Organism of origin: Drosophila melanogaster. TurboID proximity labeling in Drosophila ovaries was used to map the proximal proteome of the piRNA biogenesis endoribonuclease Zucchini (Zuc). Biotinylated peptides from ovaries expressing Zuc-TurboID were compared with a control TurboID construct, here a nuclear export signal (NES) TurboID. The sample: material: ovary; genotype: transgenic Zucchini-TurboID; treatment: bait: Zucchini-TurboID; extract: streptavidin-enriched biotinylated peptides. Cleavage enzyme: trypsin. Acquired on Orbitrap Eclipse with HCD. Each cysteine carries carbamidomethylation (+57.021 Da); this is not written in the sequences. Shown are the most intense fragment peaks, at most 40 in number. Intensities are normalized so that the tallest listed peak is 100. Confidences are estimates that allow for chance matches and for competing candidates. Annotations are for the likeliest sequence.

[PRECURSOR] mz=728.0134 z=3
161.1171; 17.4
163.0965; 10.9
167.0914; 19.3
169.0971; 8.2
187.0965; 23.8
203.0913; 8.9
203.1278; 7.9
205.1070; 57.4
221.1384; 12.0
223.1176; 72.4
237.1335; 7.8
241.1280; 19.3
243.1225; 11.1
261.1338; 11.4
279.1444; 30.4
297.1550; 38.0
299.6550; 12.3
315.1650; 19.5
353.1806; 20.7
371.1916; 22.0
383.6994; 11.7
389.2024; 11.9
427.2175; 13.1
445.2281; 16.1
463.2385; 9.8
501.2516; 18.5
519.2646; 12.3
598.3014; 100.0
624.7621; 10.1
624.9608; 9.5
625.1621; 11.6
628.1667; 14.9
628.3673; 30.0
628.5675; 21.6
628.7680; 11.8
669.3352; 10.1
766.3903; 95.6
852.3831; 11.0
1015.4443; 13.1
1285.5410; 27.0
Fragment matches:
501.2516 y_4
598.3014 y_5
299.6550 y_5^2
669.3352 y_6
766.3903 y_7
383.6994 y_7^2
852.3831 b_10
1015.4443 b_11
1285.5410 b_15-H2O
Proposed sequence: KSAYGGSSGGYGGSSIPAPPCPK [90%]
Modified residues: only the fixed ones | Chemical formula: C94H144N26O32S | Monoisotopic mass: 2181.0161 Da | Precursor error: +1.1 ppm | Backbone bonds with an ion: 6 of 22 | From protein: Vitelline membrane protein Vm26Aa (Vm26Aa, P11449) | Location: 57-79 | Precursor neutral mass: 2181.018 Da